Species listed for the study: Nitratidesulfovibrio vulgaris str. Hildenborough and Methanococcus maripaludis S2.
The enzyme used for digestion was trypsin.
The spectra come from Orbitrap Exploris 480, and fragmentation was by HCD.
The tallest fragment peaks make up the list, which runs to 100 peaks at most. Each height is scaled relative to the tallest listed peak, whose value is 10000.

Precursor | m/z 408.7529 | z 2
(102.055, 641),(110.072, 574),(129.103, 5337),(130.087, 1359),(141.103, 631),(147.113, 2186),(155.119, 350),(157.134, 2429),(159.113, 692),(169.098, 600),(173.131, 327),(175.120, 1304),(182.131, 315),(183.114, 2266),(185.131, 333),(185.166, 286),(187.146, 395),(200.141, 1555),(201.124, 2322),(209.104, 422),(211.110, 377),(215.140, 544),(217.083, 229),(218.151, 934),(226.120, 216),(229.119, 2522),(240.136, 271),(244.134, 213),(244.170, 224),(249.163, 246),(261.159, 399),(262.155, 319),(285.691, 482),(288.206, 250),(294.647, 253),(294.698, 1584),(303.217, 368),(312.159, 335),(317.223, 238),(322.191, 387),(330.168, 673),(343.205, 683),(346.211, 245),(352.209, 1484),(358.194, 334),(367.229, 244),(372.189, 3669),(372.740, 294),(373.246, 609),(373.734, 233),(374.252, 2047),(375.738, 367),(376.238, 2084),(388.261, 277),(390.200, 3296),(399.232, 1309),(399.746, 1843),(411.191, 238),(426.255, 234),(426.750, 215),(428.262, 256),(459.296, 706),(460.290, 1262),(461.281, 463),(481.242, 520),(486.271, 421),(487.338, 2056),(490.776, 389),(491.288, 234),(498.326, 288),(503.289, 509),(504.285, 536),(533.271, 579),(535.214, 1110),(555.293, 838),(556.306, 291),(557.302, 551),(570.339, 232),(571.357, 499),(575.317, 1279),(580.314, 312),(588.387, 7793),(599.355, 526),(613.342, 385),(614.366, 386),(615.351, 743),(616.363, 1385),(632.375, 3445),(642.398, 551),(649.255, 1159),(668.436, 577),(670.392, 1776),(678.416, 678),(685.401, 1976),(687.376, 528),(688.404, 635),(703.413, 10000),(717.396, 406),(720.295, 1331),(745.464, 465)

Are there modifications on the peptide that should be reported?
No, none.

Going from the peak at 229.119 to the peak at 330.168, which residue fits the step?
The separation is 101.049, consistent with threonine (T) at residue mass 101.048.

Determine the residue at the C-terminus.
Residue: lysine (K).

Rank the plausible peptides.
- IDTLARK	99%

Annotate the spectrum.
y1-H2O = 129.103 | y1-NH3 = 130.087 | y1 = 147.113 | internal-LA-CO = 157.134 | internal-LA = 185.131 | internal-TL-CO = 187.146 | a2 = 201.124 | b2-H2O = 211.110 | internal-TL = 215.140 | internal-DT = 217.083 | b2 = 229.119 | y4++ = 244.170 | y5-H2O++ = 285.691 | y5++ = 294.698 | y2 = 303.217 | b3-H2O = 312.159 | b3 = 330.168 | y6-H2O++ = 343.205 | y6++ = 352.209 | y3 = 374.252 | prec-H2O++ = 399.746 | y4 = 487.338 | y5-NH3 = 571.357 | y5 = 588.387 | a6 = 642.398 | b6 = 670.392 | y6-H2O = 685.401 | y6 = 703.413